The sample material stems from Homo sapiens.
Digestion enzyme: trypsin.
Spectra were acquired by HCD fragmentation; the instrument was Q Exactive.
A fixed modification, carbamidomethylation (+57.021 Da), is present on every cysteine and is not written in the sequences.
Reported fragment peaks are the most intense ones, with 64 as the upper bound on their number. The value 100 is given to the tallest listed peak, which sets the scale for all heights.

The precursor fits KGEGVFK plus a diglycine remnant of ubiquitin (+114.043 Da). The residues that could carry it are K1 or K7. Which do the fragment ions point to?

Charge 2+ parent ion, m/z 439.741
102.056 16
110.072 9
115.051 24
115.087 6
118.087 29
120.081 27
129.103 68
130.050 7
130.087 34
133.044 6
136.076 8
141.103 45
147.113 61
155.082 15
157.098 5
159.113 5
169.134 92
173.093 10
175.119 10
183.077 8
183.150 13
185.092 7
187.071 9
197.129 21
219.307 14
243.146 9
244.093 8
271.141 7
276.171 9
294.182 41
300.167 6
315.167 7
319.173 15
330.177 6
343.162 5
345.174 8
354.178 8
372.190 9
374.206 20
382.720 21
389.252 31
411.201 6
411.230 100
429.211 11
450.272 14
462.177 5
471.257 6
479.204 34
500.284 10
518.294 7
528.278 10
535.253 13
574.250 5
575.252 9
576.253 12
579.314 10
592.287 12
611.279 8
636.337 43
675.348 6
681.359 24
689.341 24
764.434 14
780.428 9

Checked against y1 at 147.113, y2 at 294.182 and y6 at 636.337: K1 fits, no fit for K7. K1 carries the modification: K[+114.0429]GEGVFK.

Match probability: 99%
Marked peaks: imm E (102.056); imm F (120.081); y1-H2O (129.103); y1-NH3 (130.087); y1 (147.113); internal GEG (244.093); y2-H2O (276.171); y2 (294.182); b2 (300.167); internal GEGV (343.162); b3-H2O (411.201); b3 (429.211); y4 (450.272); y5 (579.314); y6 (636.337)